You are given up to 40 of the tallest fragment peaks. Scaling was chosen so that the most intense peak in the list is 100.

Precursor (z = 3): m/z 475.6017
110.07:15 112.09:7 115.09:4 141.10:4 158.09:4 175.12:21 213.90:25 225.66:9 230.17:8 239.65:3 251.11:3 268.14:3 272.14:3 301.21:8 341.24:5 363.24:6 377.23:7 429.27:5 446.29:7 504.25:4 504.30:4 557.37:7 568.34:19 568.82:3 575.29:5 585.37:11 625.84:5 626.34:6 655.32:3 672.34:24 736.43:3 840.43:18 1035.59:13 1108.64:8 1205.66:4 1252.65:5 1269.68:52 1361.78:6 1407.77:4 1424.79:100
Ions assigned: imm R-NH3 at 112.09, y1-NH3 at 158.09, y1 at 175.12, tag ion at 230.17, y2-NH3 at 272.14, b1 at 301.21, b5(2+) at 377.23, b2 at 429.27, y4 at 504.25, a3 at 557.37, b3-NH3 at 568.34, b9(2+) at 568.82, y5 at 575.29, b3 at 585.37, b10(2+) at 625.84, y6-NH3 at 655.32, y6 at 672.34, b5-NH3 at 736.43, y8 at 840.43, b8 at 1035.59, parent at 1424.79
Candidate: [TMT6plex]-AQRPAPANTNR, 99%
Modifications: a TMT 6/10/11-plex tag on the N-terminus
Formula: C56[13C]4H102N21[15N]O18
Mass error: -1.0 ppm
Protein: Regulator of nonsense transcripts 2 (UPF2, Q9HAU5)
Species: Homo sapiens
Neutral mass: 1423.783 Da
Specificity: one end was not made by the enzyme
Order not fixed by the main ion series: P4-A5

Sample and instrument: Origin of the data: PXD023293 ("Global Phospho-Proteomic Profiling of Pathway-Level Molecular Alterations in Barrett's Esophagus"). The analysed material came from Homo sapiens. The digest was prepared with trypsin. The experiment used Q Exactive HF-X as its mass spectrometer. The peak lists were processed by MaxQuant, which moves fragments of known charge to their 1+ m/z.